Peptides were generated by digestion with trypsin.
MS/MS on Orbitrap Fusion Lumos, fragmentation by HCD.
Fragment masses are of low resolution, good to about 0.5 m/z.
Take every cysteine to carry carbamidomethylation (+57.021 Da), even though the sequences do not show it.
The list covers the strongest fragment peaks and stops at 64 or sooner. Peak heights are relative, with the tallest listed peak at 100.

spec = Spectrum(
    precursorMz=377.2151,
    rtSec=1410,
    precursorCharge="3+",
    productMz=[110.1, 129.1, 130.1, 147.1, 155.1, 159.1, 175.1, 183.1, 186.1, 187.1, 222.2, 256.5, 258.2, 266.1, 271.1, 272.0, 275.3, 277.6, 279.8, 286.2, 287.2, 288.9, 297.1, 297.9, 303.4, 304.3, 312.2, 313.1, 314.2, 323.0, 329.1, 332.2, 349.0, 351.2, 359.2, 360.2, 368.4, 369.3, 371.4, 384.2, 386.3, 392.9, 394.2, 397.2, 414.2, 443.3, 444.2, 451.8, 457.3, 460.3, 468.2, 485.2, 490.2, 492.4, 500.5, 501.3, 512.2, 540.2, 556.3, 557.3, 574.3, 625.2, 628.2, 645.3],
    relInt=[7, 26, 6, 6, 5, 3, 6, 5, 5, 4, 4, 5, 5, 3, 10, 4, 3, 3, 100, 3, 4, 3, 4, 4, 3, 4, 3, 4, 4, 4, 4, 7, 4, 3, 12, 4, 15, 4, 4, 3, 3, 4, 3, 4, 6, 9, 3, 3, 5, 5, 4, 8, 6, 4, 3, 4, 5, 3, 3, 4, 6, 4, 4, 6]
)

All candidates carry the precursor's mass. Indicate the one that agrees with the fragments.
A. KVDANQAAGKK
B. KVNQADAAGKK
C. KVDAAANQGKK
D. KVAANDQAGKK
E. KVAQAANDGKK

It's C: KVDAAANQGKK. Number of matched b and y ions: 10 for A, 8 for B, 16 for C, 7 for D and 6 for E.

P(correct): 99%
Assignments: {"129.1": "y1-H2O+", "359.2": "y7++", "485.2": "b5+", "332.2": "y3+", "414.2": "b4+", "645.3": "y6+", "147.1": "y1+", "574.3": "y5+", "460.3": "y4+", "275.3": "y2+", "556.3": "b6+"}